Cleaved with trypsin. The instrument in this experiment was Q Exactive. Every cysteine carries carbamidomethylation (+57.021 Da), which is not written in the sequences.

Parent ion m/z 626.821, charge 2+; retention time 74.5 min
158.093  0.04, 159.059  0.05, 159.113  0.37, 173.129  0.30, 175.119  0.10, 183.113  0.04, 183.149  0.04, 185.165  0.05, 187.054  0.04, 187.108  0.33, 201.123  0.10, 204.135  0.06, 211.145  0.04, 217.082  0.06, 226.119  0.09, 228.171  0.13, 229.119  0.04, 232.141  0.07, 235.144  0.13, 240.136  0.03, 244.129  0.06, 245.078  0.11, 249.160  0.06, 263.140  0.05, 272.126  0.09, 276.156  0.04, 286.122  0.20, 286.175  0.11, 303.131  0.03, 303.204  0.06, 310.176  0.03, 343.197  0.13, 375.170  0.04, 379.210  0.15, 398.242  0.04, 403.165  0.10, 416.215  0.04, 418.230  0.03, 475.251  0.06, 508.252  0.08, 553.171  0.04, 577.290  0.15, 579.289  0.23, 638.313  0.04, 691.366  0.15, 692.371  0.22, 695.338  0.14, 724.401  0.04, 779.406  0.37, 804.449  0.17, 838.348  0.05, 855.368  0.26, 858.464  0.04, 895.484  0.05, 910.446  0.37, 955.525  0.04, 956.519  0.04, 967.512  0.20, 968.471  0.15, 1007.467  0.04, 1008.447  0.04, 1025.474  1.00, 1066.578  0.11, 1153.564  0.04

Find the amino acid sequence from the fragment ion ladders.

The neutral mass is 1251.627 Da for the 2+ precursor at m/z 626.821.

y series, C-terminal end first, starting from the mass of water plus a proton (19.018):
y1 175.119: +156.101 = R
y2 232.141: +57.022 = G
y3 379.210: +147.069 = F
y4 508.252: +129.042 = E
y5 579.289: +71.037 = A
y6 692.371: +113.082 = L/I
y7 779.406: +87.035 = S
y8 910.446: +131.040 = M
y9 1025.474: +115.028 = D
y10 1153.564: +128.090 = K
From the last y ion to the intact peptide (MH+): 99.07 = V

b fragments, read from the N-terminus, starting with one proton (1.007):
b2 228.171: +227.164 = a gap, perhaps K + V
b3 343.197: +115.026 = D

The spectrum is assigned to VKDMSLAEFGR, calculated mass 1251.628 Da. Note that the steps do not separate L from I.

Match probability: 99%
Fragment matches: 158.09 -> y_1-NH3 | 173.13 -> internal SL-CO | 175.12 -> y_1 | 183.11 -> internal SL-H2O | 201.12 -> internal SL | 211.15 -> b_2-NH3 | 228.17 -> b_2 | 232.14 -> y_2 | 244.13 -> internal KD | 343.20 -> b_3 | 375.17 -> internal KDM | 379.21 -> y_3 | 508.25 -> y_4 | 577.29 -> y_10++ | 579.29 -> y_5 | 692.37 -> y_6 | 779.41 -> y_7 | 910.45 -> y_8 | 1007.47 -> y_9-H2O | 1008.45 -> y_9-NH3 | 1025.47 -> y_9 | 1153.56 -> y_10